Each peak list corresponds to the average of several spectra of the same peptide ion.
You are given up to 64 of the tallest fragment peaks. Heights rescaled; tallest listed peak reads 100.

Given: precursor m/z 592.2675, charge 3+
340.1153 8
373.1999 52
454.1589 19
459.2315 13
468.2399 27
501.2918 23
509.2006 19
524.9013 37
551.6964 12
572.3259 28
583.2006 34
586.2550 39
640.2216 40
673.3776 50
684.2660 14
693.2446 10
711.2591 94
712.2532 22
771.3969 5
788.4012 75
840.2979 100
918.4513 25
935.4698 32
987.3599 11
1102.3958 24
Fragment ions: y3+ +PEK (373.1999); y4+ +K (501.2918); y5+ +A (572.3259); y6+ +T (673.3776); y7+ +D (788.4012); y8+ +F (935.4698); y8++ (468.2399); y14+++ (524.9013); b3+ +SDH (340.1153); b4+ +N (454.1589); b5+ +E (583.2006); b6+ +G (640.2216); b7+ +A (711.2591); b8+ +E (840.2979); b9+ +F (987.3599); b10+ +D (1102.3958); b10++ (551.6964); y8-NH3+ (918.4513); y8-H2O++ (459.2315); b7-H2O+ (693.2446); prec-H2O+++ (586.2550); b7+ isotope (712.2532)
Rank 1: SDHNEGAEFDTAKPEK
Match confidence: 99%
Chemical formula: C74H111N21O30
Calculated monoisotopic mass: 1773.7806 Da

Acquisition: Sample origin: Zea mays. Method used for fragmentation: CID.